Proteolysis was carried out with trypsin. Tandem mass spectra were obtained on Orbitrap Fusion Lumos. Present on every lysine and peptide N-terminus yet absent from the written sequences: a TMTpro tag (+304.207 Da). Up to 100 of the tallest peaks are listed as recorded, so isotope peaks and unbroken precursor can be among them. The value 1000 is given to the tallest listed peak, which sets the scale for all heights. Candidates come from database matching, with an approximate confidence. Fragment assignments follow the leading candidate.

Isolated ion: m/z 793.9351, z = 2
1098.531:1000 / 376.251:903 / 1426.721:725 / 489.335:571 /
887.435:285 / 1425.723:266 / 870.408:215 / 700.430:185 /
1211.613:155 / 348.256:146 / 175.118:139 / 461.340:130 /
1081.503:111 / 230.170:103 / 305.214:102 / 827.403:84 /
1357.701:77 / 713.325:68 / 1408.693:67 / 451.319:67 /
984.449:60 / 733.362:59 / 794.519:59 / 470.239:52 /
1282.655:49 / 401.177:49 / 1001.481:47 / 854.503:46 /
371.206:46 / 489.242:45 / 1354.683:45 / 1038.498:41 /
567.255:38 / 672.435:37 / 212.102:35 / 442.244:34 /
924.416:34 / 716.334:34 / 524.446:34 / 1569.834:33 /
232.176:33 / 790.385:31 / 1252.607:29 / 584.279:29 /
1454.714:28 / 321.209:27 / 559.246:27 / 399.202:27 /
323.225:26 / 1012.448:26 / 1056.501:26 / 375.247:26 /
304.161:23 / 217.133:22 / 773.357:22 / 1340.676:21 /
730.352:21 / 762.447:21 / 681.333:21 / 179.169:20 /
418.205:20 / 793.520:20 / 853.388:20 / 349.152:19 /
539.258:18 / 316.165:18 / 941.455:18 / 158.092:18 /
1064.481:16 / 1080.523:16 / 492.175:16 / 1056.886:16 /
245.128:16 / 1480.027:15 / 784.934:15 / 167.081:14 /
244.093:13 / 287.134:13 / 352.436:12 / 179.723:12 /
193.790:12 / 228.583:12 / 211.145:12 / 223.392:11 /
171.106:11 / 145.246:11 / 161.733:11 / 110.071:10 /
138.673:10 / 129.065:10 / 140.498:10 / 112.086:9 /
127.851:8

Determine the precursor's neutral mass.
The m/z less the proton mass (1.00728), all multiplied by 2, is 1585.856 Da.

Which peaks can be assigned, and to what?
| m/z | ion |
|---|---|
| 112.09 | immonium R-17 |
| 158.09 | y(1)-17 |
| 175.12 | y(1) |
| 211.15 | int. IP |
| 212.10 | int. PN |
| 217.13 | int. PF-28 |
| 244.09 | int. NE |
| 245.13 | int. PF |
| 287.13 | y(2)-17 |
| 304.16 | y(2) |
| 305.21 | intact tag |
| 316.17 | int. PFA |
| 348.26 | a(1) |
| 376.25 | b(1) |
| 399.20 | int. PGPF |
| 401.18 | y(3)-17 |
| 418.21 | y(3) |
| 461.34 | a(2) |
| 470.24 | int. PGPFA |
| 489.24 | y(4) |
| 489.34 | b(2) |
| 559.25 | int. PFANE |
| 584.28 | int. PGPFAN |
| 672.44 | a(4) |
| 700.43 | b(4) |
| 716.33 | y(6)-17 |
| 733.36 | y(6) |
| 773.36 | y(7)-17 |
| 784.93 | prec-18^2+ |
| 790.39 | y(7) |
| 854.50 | b(6) |
| 870.41 | y(8)-17 |
| 887.44 | y(8) |
| 984.45 | y(9)-17 |
| 1001.48 | y(9) |
| 1080.52 | y(10)-18 |
| 1081.50 | y(10)-17 |
| 1098.53 | y(10) |
| 1211.61 | y(11) |

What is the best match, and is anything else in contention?
AIPNPGPFANER
Confidence: 0.99

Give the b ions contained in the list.
b1, b2, b4 and b6.

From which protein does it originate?
Polymeric immunoglobulin receptor (Pigr, O70570), residues 603 to 614.

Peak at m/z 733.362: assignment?
Identity of m/z 733.362: y(6) - the last 6 residues (PFANER), charge 1+.